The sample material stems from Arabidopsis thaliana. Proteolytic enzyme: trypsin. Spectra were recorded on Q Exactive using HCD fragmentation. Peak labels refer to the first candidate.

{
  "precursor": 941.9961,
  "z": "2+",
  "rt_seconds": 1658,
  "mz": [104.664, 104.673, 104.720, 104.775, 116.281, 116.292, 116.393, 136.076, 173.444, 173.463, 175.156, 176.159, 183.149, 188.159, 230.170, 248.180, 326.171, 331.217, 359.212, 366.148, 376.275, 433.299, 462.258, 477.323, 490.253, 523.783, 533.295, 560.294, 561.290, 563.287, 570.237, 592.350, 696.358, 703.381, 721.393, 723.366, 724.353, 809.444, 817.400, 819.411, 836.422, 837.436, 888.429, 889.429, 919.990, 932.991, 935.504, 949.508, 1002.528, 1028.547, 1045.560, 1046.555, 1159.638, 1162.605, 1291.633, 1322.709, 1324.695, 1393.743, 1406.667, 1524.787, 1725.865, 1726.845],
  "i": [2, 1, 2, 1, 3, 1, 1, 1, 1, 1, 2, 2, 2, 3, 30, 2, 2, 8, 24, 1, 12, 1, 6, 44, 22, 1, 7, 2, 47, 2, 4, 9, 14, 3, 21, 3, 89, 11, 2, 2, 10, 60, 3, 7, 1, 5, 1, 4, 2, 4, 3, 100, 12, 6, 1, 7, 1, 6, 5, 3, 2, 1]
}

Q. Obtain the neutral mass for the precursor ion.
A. With 1.00728 as the proton mass, (m/z − 1.00728) × 2 = 1881.978 Da.

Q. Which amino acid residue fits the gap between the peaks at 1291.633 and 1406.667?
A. The spacing comes out at 115.034. That corresponds to aspartate (D), residue mass 115.027.

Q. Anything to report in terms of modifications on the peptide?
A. Modified: yes (a TMT 6/10/11-plex tag on the N-terminus and a TMT 6/10/11-plex tag on K12).

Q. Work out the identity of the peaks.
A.
| m/z | ion |
|---|---|
| 136.076 | immonium Y |
| 230.170 | cleaved tag |
| 326.171 | int PLD |
| 331.217 | a1 |
| 359.212 | b1 |
| 366.148 | int MAY |
| 376.275 | y1 |
| 462.258 | a2 |
| 477.323 | y2 |
| 490.253 | b2 |
| 523.783 | y7^2 |
| 533.295 | a3 |
| 561.290 | b3 |
| 570.237 | int PLDED |
| 592.350 | y3 |
| 696.358 | a4 |
| 703.381 | y4-H2O |
| 721.393 | y4 |
| 724.353 | b4 |
| 809.444 | a5 |
| 836.422 | y5 |
| 837.436 | b5 |
| 932.991 | parent-H2O^2 |
| 949.508 | y6 |
| 1028.547 | y7-H2O |
| 1046.555 | y7 |
| 1159.638 | y8 |
| 1162.605 | b8 |
| 1291.633 | b9 |
| 1322.709 | y9 |
| 1393.743 | y10 |
| 1406.667 | b10 |
| 1524.787 | y11 |

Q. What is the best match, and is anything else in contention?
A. [TMT6plex]-EMAYIPLDEDTK[TMT6plex], very high, 99%

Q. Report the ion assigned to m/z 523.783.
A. m/z 523.783, ion y7^2, the last 7 residues (PLDEDTK), charge 2+.

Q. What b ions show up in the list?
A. b1, b2, b3, b4, b5, b8, b9 and b10.

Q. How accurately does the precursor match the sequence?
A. Theoretical m/z 941.9973; mass error -1.2 ppm.

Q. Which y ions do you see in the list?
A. y1, y2, y3, y4, y5, y6, y7, y8, y9, y10 and y11.